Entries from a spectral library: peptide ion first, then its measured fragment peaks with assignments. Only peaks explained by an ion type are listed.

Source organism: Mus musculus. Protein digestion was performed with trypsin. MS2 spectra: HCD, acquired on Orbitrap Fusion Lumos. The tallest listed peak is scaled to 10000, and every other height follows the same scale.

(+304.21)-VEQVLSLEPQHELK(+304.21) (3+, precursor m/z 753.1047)
{110.0712, 3755} imm. H
{173.1282, 650} internal-LS-CO
{201.1231, 1176} internal-LS
{226.1183, 2189} internal-PQ
{249.0978, 770} internal-HE-H2O
{267.1084, 1799} internal-HE
{305.2141, 2229} intact tag
{363.1772, 1447} internal-PQH
{376.2876, 993} a(1)
{404.2824, 3777} b(1)
{415.7560, 6631} y(4)++
{451.3195, 9648} y(1)
{470.7799, 619} y(5)-H2O++
{471.2734, 776} y(5)-NH3++
{492.2196, 1827} internal-EPQH
{528.3118, 5508} y(6)++
{533.3247, 3030} b(2)
{564.4032, 8359} y(2)
{583.8270, 1043} y(7)-H2O++
{605.3031, 811} internal-PQHEL
{633.3881, 714} a(3)
{661.3829, 9199} b(3)
{675.4350, 1225} y(3)-H2O
{693.4454, 7134} y(3)
{732.4559, 1162} a(4)
{747.4355, 784} precursor-NH3+++
{760.4508, 10000} b(4)
{830.5038, 5532} y(4)
{847.4555, 1003} b(12)++
{873.5345, 5396} b(5)
{895.4790, 721} b(13)-NH3++
{903.9968, 603} b(13)++
{941.5398, 837} y(5)-NH3
{942.5548, 4736} b(6)-H2O
{960.5660, 4600} b(6)
{1055.6196, 6904} y(6)
{1073.6498, 1343} b(7)
{1184.6591, 672} y(7)
{1202.6917, 5161} b(8)
{1384.7709, 770} y(9)
Estimated confidence: secure, 99%

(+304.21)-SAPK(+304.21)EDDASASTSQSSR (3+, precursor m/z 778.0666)
{175.1188, 2184} y(1)
{305.2142, 2246} intact tag
{392.2462, 3444} b(1)
{435.2886, 940} a(2)
{463.2832, 4050} b(2)
{618.8569, 1181} b(6)++
{676.3704, 2153} b(7)++
{752.3527, 1426} y(7)
{772.0630, 1060} precursor-H2O+++
{823.3896, 1004} y(8)
{910.4213, 2007} y(9)
{935.4576, 3547} y(15)++
{963.4467, 959} y(10)-H2O
{970.9772, 1268} y(16)++
{981.4577, 10000} y(10)
{1096.4846, 5396} y(11)
{1211.5101, 2114} y(12)
{1340.5519, 1476} y(13)
Estimated confidence: secure, 99%

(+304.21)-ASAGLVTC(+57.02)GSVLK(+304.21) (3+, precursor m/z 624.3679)
{187.1073, 462} internal-SV
{262.0852, 784} internal-TC(+57.02)
{287.0804, 1144} internal-C(+57.02)GS-H2O
{305.0910, 378} internal-C(+57.02)GS
{305.2139, 989} intact tag
{376.2511, 538} b(1)
{451.3195, 10000} y(1)
{534.3204, 662} b(3)
{564.4036, 6582} y(2)
{591.3416, 3679} b(4)
{663.4716, 888} y(3)
{676.4310, 829} a(5)
{704.4258, 6704} b(5)
{750.5034, 623} y(4)
{803.4938, 3809} b(6)
{807.5258, 902} y(5)
{886.5308, 530} b(7)-H2O
{904.5420, 1102} b(7)
{967.5547, 359} y(6)
{1190.6143, 497} b(10)-H2O
Estimated confidence: secure, 99%